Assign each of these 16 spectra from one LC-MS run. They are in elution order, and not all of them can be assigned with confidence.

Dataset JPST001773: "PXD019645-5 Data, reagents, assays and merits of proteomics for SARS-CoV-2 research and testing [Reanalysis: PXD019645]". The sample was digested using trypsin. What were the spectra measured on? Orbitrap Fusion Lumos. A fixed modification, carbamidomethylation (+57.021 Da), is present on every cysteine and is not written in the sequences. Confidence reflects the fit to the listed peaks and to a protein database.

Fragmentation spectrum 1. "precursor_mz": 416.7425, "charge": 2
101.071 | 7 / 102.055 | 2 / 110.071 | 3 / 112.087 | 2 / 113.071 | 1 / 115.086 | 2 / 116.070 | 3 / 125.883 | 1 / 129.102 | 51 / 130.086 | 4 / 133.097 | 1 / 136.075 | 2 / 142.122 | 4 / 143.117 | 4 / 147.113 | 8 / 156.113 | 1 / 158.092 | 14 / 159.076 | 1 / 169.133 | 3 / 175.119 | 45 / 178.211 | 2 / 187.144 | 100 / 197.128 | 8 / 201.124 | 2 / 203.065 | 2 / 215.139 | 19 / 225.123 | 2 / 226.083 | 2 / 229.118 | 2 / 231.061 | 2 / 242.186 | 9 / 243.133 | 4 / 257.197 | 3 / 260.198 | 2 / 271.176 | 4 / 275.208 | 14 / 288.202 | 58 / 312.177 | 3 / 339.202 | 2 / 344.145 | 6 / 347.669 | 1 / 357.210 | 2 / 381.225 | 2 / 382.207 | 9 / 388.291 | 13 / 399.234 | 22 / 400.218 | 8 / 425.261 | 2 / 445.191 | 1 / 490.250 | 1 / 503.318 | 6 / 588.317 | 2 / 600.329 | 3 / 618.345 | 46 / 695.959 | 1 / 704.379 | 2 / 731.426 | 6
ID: TIDDLKK
Certainty: very high
Mods: none
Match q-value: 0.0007
Precursor neutral mass: 831.470 Da
Peak annotations: y1-H2O 129.102 | y1-NH3 130.086 | y1 147.113 | a2 187.144 | b2-H2O 197.128 | ID-CO internal 201.124 | DD-CO internal 203.065 | b2 215.139 | ID internal 229.118 | DD internal 231.061 | LK internal 242.186 | y2-H2O 257.197 | y2 275.208 | IDD internal 344.145 | y6-H2O++ 357.210 | y3 388.291 | b4 445.191 | y4 503.318 | y5-H2O 600.329 | y5 618.345 | y6 731.426

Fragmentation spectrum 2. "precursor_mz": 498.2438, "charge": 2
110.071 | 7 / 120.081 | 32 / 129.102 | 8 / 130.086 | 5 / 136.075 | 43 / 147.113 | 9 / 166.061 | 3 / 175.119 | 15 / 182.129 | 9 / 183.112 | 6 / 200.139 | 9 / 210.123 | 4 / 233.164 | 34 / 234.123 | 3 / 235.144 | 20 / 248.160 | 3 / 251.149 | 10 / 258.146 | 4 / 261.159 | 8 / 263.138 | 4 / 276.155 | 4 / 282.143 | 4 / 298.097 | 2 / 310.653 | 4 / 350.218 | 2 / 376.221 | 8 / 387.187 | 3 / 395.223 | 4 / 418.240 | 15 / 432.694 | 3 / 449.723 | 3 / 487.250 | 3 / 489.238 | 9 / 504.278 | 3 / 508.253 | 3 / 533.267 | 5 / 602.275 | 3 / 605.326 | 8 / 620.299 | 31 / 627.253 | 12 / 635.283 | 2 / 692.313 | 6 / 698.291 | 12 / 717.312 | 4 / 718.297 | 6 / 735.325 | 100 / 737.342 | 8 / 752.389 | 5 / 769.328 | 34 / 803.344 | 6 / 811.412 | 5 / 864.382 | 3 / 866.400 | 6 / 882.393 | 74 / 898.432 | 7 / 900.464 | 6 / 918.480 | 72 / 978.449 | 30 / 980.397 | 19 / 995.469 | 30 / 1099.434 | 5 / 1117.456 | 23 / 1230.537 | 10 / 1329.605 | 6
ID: QDFTQGATK
Certainty: high
Mods: none
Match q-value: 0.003
Precursor neutral mass: 994.473 Da
Peak annotations: immonium F 120.081 | y1-H2O 129.102 | y1-NH3 130.086 | y1 147.113 | y2 248.160 | y4 376.221 | y5-NH3 487.250 | precursor-H2O++ 489.238 | y5 504.278 | y6 605.326 | y7 752.389

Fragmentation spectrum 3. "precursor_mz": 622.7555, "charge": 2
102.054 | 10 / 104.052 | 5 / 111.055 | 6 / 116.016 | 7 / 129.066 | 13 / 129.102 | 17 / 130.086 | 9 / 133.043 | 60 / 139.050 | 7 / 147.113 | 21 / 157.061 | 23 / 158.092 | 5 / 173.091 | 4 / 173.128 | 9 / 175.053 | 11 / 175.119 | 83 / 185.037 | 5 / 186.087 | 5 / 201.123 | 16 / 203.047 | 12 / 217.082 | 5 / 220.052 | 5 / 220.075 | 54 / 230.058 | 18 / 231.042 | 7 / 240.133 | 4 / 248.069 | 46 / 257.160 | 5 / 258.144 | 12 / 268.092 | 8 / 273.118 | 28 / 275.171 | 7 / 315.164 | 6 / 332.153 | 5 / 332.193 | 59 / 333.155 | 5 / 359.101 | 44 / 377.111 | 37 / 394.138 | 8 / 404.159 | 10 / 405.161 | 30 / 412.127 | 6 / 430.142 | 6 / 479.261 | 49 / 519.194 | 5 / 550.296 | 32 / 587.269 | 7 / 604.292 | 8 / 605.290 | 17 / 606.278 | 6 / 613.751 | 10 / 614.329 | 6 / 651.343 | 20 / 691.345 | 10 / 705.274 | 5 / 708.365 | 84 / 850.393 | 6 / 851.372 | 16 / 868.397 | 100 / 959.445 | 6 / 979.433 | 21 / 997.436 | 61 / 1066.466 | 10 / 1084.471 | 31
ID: CSECGTAFGQK
Certainty: very high
Mods: only the fixed ones
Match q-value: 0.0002
Precursor neutral mass: 1243.496 Da
Peak annotations: immonium E 102.054 | y1-H2O 129.102 | y1-NH3 130.086 | a1 133.043 | y1 147.113 | GQ-CO internal 158.092 | TA internal 173.091 | GQ internal 186.087 | SE internal 217.082 | a2 220.075 | b2-H2O 230.058 | b2 248.069 | y2-H2O 257.160 | y2-NH3 258.144 | y2 275.171 | y3-NH3 315.164 | y3 332.193 | FGQ internal 333.155 | b3-H2O 359.101 | b3 377.111 | y4 479.261 | y5 550.296 | precursor-H2O++ 613.751 | y6 651.343 | y7-NH3 691.345 | y7 708.365 | y8-H2O 850.393 | y8-NH3 851.372 | y8 868.397 | y9-H2O 979.433 | y9 997.436 | y10-H2O 1066.466 | y10 1084.471

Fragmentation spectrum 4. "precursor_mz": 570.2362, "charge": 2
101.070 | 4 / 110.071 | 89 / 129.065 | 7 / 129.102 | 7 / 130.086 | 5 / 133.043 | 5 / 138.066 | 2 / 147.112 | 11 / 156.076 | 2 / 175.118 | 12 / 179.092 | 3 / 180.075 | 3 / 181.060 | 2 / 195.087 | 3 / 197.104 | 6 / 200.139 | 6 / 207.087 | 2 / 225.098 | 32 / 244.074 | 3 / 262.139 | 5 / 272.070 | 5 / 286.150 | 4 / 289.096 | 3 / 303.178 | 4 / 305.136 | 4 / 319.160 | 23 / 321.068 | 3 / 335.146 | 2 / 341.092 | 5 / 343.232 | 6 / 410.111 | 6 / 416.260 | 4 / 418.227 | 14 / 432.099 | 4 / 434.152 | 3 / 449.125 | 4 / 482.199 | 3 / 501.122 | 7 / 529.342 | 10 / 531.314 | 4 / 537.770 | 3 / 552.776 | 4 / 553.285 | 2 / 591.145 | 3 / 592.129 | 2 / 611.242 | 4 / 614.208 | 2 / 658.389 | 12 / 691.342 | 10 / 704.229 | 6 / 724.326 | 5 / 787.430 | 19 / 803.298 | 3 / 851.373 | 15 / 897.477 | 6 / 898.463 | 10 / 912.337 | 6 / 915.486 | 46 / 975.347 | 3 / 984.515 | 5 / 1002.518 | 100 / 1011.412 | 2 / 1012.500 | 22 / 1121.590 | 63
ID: QCCCIVGDK
Certainty: very high
Mods: only the fixed ones
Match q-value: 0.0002
Precursor neutral mass: 1138.458 Da
Peak annotations: a1 101.070 | y1-H2O 129.102 | y1-NH3 130.086 | immonium C(cam) 133.043 | y1 147.112 | y2 262.139 | b2-NH3 272.070 | b2 289.096 | y3 319.160 | y4 418.227 | b3-NH3 432.099 | b3 449.125 | y5 531.314 | b4-H2O 591.145 | b4-NH3 592.129 | y6 691.342 | b5-H2O 704.229 | b6-H2O 803.298 | y7 851.373 | b8-H2O 975.347 | y8 1011.412

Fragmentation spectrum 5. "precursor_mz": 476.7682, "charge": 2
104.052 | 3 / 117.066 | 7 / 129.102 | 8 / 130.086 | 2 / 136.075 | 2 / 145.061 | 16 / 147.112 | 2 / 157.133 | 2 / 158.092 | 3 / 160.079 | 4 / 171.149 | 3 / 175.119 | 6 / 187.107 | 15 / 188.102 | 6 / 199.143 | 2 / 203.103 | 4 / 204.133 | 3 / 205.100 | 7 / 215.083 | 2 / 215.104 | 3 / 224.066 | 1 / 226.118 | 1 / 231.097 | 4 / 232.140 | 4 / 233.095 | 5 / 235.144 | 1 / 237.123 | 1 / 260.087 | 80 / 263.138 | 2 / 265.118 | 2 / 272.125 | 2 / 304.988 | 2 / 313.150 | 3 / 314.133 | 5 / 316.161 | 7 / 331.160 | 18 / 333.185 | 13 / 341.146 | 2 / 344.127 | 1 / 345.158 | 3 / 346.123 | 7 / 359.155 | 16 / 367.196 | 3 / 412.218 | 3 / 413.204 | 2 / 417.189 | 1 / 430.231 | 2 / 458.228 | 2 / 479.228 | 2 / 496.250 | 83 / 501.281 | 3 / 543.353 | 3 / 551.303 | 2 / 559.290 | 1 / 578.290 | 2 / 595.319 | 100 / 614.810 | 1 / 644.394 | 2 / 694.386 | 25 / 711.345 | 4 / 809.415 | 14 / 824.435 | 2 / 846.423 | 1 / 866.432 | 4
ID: KLCALYGK
Certainty: high
Mods: only the fixed ones
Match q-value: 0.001
Precursor neutral mass: 951.522 Da
Peak annotations: y1-H2O 129.102 | y1-NH3 130.086 | immonium Y 136.075 | y1 147.112 | y2-NH3 187.107 | y2 204.133 | y3 367.196 | y6 711.345 | y7 824.435

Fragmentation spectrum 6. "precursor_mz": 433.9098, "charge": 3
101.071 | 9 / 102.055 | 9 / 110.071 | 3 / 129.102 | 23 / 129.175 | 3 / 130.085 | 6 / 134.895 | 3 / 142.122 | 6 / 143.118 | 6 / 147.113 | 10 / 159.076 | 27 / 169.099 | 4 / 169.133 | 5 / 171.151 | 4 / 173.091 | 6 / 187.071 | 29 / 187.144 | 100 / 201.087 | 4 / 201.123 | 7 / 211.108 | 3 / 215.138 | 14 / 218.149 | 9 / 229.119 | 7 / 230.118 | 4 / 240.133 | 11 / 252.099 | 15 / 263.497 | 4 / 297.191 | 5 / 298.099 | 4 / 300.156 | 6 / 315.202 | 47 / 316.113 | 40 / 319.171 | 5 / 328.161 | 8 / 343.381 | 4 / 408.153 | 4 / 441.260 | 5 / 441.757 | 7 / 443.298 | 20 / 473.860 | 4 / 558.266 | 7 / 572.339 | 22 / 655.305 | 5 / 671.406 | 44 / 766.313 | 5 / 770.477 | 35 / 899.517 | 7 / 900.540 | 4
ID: TLDAEVVEKPAK
Certainty: very high
Mods: none
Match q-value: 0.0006
Precursor neutral mass: 1298.708 Da
Peak annotations: immonium E 102.055 | y1-H2O 129.102 | y1-NH3 130.085 | y1 147.113 | DA-CO internal 159.076 | PA internal 169.099 | AE-CO internal 173.091 | DA internal 187.071 | a2 187.144 | AE internal 201.087 | y2-NH3 201.123 | b2 215.138 | y2 218.149 | LD internal 229.119 | y3-H2O 297.191 | LDA internal 300.156 | y3 315.202 | DAE internal 316.113 | y8-H2O++ 441.260 | y4 443.298 | y5 572.339 | y6 671.406 | y7 770.477 | y8 899.517

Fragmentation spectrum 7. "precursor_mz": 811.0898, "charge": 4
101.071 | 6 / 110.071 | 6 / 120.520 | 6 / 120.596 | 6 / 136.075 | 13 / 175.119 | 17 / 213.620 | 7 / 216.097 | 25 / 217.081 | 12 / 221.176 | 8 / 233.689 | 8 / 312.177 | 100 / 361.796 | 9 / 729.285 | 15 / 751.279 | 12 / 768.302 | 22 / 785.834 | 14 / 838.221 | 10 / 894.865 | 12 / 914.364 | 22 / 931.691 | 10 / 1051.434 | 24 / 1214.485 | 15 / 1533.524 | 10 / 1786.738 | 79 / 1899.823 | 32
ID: YGSSCNVSQGSSQLSELDQYHEQDDDHR
Certainty: high
Mods: only the fixed ones
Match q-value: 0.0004
Precursor neutral mass: 3240.330 Da
Peak annotations: immonium Q 101.071 | immonium H 110.071 | immonium Y 136.075 | y1 175.119 | SQ internal 216.097 | y2 312.177 | y11++ 729.285 | b7-NH3 751.279 | b7 768.302 | y12++ 785.834 | y7 914.364 | y8 1051.434 | b12 1214.485 | y14 1786.738 | b18 1899.823

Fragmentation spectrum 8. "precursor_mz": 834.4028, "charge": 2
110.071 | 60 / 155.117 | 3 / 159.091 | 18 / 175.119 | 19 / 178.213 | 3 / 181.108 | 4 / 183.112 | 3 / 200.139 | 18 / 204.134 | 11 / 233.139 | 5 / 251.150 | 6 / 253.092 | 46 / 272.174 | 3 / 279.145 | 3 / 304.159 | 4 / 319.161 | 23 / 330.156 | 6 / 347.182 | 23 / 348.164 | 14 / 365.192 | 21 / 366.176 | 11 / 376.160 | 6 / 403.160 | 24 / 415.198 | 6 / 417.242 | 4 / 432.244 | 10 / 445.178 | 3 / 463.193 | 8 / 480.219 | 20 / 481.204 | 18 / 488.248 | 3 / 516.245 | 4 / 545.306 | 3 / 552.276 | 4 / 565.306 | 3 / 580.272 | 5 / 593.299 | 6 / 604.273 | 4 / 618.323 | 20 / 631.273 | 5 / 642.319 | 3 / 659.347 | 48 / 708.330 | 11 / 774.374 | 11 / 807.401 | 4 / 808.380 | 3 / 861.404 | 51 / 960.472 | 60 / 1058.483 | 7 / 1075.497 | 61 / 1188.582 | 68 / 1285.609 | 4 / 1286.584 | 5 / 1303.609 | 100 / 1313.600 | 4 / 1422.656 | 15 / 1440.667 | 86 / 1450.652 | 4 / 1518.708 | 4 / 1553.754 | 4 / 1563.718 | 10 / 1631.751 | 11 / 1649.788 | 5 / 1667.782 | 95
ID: NLHDLDVSDNQLER
Certainty: very high
Mods: none
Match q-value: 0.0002
Precursor neutral mass: 1666.791 Da
Peak annotations: immonium H 110.071 | y1 175.119 | a2 200.139 | LH internal 251.150 | HD internal 253.092 | y2 304.159 | b3-H2O 347.182 | b3-NH3 348.164 | b3 365.192 | LHD internal 366.176 | y3 417.242 | b4-NH3 463.193 | b4 480.219 | HDLD internal 481.204 | y4 545.306 | a5 565.306 | b5 593.299 | y5-NH3 642.319 | y5 659.347 | b6 708.330 | y6 774.374 | b7 807.401 | y7 861.404 | y8 960.472 | y9 1075.497 | y10 1188.582 | y11-H2O 1285.609 | y11-NH3 1286.584 | y11 1303.609 | y12-H2O 1422.656 | y12 1440.667 | y13 1553.754

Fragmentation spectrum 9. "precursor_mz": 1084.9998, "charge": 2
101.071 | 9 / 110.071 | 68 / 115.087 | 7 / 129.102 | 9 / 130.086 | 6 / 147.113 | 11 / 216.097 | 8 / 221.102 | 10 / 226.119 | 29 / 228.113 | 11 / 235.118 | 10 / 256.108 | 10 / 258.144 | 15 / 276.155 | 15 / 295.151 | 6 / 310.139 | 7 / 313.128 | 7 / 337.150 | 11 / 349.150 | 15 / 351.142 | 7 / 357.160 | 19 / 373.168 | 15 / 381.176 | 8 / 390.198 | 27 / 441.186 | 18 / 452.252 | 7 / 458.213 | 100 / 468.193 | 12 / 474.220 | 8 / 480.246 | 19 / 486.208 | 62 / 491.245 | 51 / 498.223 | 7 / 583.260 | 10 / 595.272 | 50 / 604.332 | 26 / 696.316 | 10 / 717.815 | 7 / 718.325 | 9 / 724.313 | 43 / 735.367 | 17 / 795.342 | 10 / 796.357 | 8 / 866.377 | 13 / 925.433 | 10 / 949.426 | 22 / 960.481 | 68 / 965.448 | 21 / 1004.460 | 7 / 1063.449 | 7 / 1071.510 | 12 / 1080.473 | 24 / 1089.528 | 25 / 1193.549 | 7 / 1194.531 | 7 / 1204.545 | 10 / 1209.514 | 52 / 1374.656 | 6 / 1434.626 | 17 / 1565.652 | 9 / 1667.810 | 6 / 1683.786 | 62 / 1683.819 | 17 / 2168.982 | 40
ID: YGQHPPDAVDEPQMLTNEK
Certainty: very high
Mods: none
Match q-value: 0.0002
Precursor neutral mass: 2167.985 Da
Peak annotations: immonium Q 101.071 | immonium H 110.071 | y1-H2O 129.102 | y1-NH3 130.086 | y1 147.113 | TN internal 216.097 | PQ internal 226.119 | HP internal 235.118 | y2-H2O 258.144 | y2 276.155 | PPD internal 310.139 | b3 349.150 | PQM internal 357.160 | y3-NH3 373.168 | PPDA internal 381.176 | y3 390.198 | a4 458.213 | b4-H2O 468.193 | y4-NH3 474.220 | PPDAV internal 480.246 | b4 486.208 | y4 491.245 | b5 583.260 | PPDAVD internal 595.272 | y5 604.332 | b13++ 717.815 | y6 735.367 | b7 795.342 | b8 866.377 | y8 960.481 | b9 965.448 | b10-NH3 1063.449 | y9-H2O 1071.510 | b10 1080.473 | y9 1089.528 | y10 1204.545 | b11 1209.514 | y12 1374.656 | b13 1434.626 | b14 1565.652 | y15 1683.786 | precursor 2168.982

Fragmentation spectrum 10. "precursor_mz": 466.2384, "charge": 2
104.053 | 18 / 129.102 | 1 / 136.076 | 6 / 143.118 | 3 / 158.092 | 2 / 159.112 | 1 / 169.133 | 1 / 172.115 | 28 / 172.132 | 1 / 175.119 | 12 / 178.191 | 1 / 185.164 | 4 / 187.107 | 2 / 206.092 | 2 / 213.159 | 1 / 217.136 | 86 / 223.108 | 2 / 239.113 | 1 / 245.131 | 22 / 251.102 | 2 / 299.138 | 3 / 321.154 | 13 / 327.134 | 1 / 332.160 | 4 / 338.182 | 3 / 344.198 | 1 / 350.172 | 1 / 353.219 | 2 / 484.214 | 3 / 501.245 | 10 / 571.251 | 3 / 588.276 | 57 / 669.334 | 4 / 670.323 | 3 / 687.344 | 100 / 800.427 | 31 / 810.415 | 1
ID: MLVSYYR
Certainty: very high
Mods: none
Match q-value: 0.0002
Precursor neutral mass: 930.462 Da
Peak annotations: immonium M 104.053 | immonium Y 136.076 | y1-NH3 158.092 | VS-CO internal 159.112 | y1 175.119 | LV-CO internal 185.164 | VS internal 187.107 | LV internal 213.159 | a2 217.136 | SY-CO internal 223.108 | b2 245.131 | SY internal 251.102 | YY-CO internal 299.138 | y2-NH3 321.154 | YY internal 327.134 | VSY-H2O internal 332.160 | y2 338.182 | b3 344.198 | VSY internal 350.172 | y3-NH3 484.214 | y3 501.245 | y4-NH3 571.251 | y4 588.276 | y5-H2O 669.334 | y5-NH3 670.323 | y5 687.344 | y6 800.427

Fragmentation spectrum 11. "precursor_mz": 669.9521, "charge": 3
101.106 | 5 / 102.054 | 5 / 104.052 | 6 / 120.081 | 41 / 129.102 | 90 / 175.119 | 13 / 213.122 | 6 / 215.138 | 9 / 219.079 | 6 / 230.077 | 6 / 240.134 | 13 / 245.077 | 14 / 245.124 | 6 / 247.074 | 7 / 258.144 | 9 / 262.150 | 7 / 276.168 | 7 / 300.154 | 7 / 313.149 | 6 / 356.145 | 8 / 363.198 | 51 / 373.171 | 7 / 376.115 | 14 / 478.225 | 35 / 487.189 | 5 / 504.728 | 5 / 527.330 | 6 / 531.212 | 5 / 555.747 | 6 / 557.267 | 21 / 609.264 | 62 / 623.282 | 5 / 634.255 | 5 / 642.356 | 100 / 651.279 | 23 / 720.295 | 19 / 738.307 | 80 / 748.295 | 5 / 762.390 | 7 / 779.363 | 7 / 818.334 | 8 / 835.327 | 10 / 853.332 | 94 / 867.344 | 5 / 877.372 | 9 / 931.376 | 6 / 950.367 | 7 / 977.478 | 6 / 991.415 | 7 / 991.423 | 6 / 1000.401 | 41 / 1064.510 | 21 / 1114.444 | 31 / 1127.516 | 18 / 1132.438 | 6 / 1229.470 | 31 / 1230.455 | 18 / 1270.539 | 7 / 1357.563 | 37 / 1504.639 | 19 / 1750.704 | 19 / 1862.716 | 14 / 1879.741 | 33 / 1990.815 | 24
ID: KEDMFKDNFDEMDTSR
Certainty: very high
Mods: none
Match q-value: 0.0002
Precursor neutral mass: 2006.834 Da
Peak annotations: a1 101.106 | immonium E 102.054 | immonium M 104.052 | immonium F 120.081 | y1 175.119 | DM-CO internal 219.079 | DN internal 230.077 | b2-H2O 240.134 | ED internal 245.077 | y2-NH3 245.124 | DM internal 247.074 | b2 258.144 | y2 262.150 | FK internal 276.168 | b3-NH3 356.145 | y3 363.198 | b3 373.171 | EDM internal 376.115 | y4 478.225 | b4-NH3 487.189 | b8++ 504.728 | y5 609.264 | a5 623.282 | b5-NH3 634.255 | b5 651.279 | y6-H2O 720.295 | y6 738.307 | y13++ 818.334 | y7-H2O 835.327 | y7 853.332 | y14-NH3++ 867.344 | b7-NH3 877.372 | y15-H2O++ 931.376 | b8-NH3 991.423 | y8 1000.401 | y9 1114.444 | y10 1229.470 | b10 1270.539 | y11 1357.563 | y12 1504.639 | y14 1750.704 | y15-NH3 1862.716 | y15 1879.741

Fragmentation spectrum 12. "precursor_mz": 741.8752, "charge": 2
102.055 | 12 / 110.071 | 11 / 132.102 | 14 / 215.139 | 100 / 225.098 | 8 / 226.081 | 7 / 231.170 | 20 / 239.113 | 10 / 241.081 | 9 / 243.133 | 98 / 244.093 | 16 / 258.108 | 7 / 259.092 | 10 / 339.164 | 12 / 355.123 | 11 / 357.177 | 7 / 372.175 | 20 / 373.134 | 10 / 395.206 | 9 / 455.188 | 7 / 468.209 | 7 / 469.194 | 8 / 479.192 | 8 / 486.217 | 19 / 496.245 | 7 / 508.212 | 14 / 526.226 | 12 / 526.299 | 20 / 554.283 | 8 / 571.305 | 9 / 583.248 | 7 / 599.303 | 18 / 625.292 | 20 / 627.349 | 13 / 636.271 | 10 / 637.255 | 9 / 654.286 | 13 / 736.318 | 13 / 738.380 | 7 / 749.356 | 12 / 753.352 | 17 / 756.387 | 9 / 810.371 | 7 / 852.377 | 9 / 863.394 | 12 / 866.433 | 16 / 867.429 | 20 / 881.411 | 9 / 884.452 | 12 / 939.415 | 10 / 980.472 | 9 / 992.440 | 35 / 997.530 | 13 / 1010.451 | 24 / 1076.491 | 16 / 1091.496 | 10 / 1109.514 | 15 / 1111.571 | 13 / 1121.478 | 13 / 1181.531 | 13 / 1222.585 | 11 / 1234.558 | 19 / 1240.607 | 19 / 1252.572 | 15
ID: LEENLQETHSAVL
Certainty: very high
Mods: none
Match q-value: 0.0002
Precursor neutral mass: 1481.736 Da
Peak annotations: immonium E 102.055 | immonium H 110.071 | y1 132.102 | a2 215.139 | HS internal 225.098 | EN-H2O internal 226.081 | y2 231.170 | TH internal 239.113 | EE-H2O internal 241.081 | b2 243.133 | EN internal 244.093 | QE internal 258.108 | EE internal 259.092 | ENL-H2O internal 339.164 | EEN-H2O internal 355.123 | ENL internal 357.177 | b3 372.175 | EEN internal 373.134 | HSAV internal 395.206 | ETHS internal 455.188 | b4-H2O 468.209 | b4-NH3 469.194 | b4 486.217 | y5 526.299 | a5 571.305 | b5 599.303 | y6 627.349 | y7-H2O 738.380 | y7 756.387 | y8-H2O 866.433 | y8 884.452 | y9 997.530 | b9-H2O 1076.491 | y10 1111.571 | b10 1181.531 | b11-H2O 1234.558 | y11 1240.607 | b11 1252.572

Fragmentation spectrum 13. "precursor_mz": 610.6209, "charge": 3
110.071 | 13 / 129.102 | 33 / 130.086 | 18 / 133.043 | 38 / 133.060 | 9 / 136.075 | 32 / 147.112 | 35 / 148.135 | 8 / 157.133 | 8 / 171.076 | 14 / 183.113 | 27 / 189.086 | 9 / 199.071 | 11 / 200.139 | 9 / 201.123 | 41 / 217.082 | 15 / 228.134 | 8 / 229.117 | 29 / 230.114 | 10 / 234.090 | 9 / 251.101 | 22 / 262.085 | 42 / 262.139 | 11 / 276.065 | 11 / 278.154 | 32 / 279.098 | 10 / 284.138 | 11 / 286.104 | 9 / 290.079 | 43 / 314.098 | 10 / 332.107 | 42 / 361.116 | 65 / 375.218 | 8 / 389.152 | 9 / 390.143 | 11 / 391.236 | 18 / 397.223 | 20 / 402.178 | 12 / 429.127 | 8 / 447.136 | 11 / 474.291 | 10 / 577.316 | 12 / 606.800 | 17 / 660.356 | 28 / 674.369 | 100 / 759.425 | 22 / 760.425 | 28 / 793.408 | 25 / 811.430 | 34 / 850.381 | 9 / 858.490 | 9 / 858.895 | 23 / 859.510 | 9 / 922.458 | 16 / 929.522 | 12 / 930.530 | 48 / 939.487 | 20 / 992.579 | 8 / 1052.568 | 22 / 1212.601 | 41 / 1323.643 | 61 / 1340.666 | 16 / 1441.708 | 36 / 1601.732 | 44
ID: LDCTQCLQHPWLMK
Certainty: very high
Mods: only the fixed ones
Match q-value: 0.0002
Precursor neutral mass: 1828.841 Da
Peak annotations: immonium H 110.071 | y1-H2O 129.102 | y1-NH3 130.086 | immonium C(cam) 133.043 | y1 147.112 | a2 201.123 | b2 229.117 | TQ internal 230.114 | CT-CO internal 234.090 | CT internal 262.085 | DC internal 276.065 | y2 278.154 | PW internal 284.138 | b3 389.152 | CTQ internal 390.143 | y3 391.236 | PWL internal 397.223 | QCL internal 402.178 | y4 577.316 | y9++ 606.800 | y5 674.369 | y6 811.430 | y13-NH3++ 850.381 | y13++ 858.895 | y7-NH3 922.458 | y7 939.487 | y8 1052.568 | y9 1212.601 | y10-NH3 1323.643 | y10 1340.666 | y11 1441.708 | y12 1601.732

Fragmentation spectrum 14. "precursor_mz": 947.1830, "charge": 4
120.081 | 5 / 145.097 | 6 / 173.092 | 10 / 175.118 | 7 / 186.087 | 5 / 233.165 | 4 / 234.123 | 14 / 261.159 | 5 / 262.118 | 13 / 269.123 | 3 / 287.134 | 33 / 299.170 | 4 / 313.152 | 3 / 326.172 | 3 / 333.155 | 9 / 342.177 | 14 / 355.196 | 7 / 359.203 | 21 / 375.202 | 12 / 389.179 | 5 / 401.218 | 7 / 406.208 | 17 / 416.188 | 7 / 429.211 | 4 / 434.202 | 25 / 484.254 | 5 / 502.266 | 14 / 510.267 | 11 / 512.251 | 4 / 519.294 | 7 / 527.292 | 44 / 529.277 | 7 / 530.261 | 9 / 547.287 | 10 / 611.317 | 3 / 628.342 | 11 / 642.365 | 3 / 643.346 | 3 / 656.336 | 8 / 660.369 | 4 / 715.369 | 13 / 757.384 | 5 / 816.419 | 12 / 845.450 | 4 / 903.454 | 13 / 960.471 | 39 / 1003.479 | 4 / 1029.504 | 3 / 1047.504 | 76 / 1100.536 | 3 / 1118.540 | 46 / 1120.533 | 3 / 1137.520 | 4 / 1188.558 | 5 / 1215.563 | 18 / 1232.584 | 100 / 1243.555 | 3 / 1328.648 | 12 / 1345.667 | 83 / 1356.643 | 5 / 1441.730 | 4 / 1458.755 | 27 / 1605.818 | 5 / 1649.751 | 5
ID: RGDVIDYSSSGVSTNDASPLDPITEEDEKSDQSGSK
Certainty: low
Precursor neutral mass: 3784.703 Da
Peak annotations: a6 628.342 | b6 656.336 | b11 1137.520 | b24-H2O++ 1215.563 | y15 1649.751

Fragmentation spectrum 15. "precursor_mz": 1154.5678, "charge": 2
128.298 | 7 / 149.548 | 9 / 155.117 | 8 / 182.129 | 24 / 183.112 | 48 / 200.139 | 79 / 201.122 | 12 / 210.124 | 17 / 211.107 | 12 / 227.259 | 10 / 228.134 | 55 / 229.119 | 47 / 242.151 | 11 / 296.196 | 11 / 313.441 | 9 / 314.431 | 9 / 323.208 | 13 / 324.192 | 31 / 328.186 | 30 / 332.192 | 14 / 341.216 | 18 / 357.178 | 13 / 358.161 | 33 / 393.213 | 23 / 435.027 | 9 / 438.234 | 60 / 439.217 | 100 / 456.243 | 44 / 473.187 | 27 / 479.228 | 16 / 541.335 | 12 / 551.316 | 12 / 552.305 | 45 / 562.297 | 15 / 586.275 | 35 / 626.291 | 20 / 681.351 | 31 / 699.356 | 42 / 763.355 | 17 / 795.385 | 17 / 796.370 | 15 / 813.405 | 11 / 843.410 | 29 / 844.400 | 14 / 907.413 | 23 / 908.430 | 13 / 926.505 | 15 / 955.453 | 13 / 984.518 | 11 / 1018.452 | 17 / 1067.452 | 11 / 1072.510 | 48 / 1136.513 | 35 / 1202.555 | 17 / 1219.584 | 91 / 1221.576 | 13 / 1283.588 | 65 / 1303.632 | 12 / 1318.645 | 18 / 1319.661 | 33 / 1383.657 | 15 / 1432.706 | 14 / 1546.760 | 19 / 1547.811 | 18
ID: QVLDLEDLVFTQGSHFM(ox)ANK
Certainty: very high
Mods: oxidation on M17
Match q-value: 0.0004
Precursor neutral mass: 2307.121 Da
Peak annotations: a2 200.139 | LD-CO internal 201.122 | b2-H2O 210.124 | b2-NH3 211.107 | b2 228.134 | LD internal 229.119 | b3-H2O 323.208 | b3-NH3 324.192 | VLD internal 328.186 | y3 332.192 | b3 341.216 | DLE internal 358.161 | b4-H2O 438.234 | b4-NH3 439.217 | b4 456.243 | DLED internal 473.187 | y4 479.228 | b5-H2O 551.316 | b5-NH3 552.305 | y5-CH4SO 562.297 | y5 626.291 | b6-NH3 681.351 | y6-CH4SO 699.356 | y6 763.355 | b7-H2O 795.385 | b7-NH3 796.370 | b7 813.405 | y8-CH4SO 843.410 | y8 907.413 | y9-NH3 1018.452 | b19-H2O++ 1072.510 | y10 1136.513 | y11-CH4SO 1219.584 | y11 1283.588 | y12-CH4SO 1318.645 | y14-CH4SO 1546.760

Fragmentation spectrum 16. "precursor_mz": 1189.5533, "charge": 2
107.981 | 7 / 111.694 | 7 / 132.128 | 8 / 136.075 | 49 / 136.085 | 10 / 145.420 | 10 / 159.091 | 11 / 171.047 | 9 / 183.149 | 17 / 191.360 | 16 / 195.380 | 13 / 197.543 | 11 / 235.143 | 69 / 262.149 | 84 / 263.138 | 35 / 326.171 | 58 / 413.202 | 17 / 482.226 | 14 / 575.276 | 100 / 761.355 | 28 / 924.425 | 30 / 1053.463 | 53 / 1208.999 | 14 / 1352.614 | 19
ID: YVYPLDSSTWIEYWPTDSR
Certainty: high
Mods: none
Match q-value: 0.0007
Precursor neutral mass: 2377.092 Da
Peak annotations: immonium Y 136.075 | immonium W 159.091 | a2 235.143 | y2 262.149 | b2 263.138 | PLD internal 326.171 | PLDS internal 413.202 | y5 575.276 | y6 761.355 | y7 924.425 | y8 1053.463 | y10 1352.614